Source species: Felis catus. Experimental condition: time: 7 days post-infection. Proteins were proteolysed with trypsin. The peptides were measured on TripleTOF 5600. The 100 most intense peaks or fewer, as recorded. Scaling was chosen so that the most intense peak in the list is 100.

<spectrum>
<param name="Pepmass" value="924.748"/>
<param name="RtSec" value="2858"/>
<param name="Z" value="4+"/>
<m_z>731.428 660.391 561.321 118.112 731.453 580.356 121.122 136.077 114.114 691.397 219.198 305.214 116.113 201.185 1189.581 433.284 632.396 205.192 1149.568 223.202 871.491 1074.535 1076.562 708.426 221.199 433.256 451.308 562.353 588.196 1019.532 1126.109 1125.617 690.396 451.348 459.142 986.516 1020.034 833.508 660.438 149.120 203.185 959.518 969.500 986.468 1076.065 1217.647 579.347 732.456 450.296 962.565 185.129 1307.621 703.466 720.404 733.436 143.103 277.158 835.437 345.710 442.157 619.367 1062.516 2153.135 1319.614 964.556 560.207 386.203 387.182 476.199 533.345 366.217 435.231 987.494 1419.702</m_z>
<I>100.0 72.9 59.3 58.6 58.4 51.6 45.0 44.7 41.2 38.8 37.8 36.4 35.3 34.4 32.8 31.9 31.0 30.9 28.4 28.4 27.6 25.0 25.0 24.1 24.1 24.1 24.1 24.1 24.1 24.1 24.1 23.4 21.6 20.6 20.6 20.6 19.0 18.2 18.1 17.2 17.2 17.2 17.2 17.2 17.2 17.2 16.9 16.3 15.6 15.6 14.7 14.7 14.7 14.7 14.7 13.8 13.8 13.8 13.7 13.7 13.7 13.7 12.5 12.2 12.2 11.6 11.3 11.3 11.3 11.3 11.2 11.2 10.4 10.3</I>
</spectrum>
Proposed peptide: [+304.2054]-QQVAPMDDETGK[+304.2054]ELVLALYDYQEK[+304.2054] (prob. 0.99)
Formula: C143[13C]21H263N38[15N]3O52S; Monoisotopic mass: 3694.9532 Da; Explained intensity: 60%; Backbone bonds with an ion: 16 of 23; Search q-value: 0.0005
Annotated peaks: 451.31 [y1], 580.36 [y2], 708.43 [y3], 871.49 [y4], 986.52 [y5], 1149.57 [y6], 561.32 [b2], 660.39 [b3], 731.43 [b4], 959.52 [b6], 1074.54 [b7], 1189.58 [b8], 1019.53 [b13^2+], 1076.07 [b14^2+], 1125.62 [b15^2+], 1217.65 [b17^2+], 562.35 [y2-18], 690.40 [y3-18], 691.40 [y3-17], 345.71 [y3-18^2+], 969.50 [y5-17], 533.35 [a2], 632.40 [a3], 185.13 [int LA], 442.16 [int YDY], 588.20 [int PMDDE], 619.37 [int GK[+304.2054]E], 732.46 [int GK[+304.2054]EL], 136.08 [immonium Y], 114.11 [reporter], 116.11 [reporter], 118.11 [reporter], 121.12 [reporter], 1020.03 [b13^2+ 13C], 1076.56 [b14^2+ 13C], 1126.11 [b15^2+ 13C]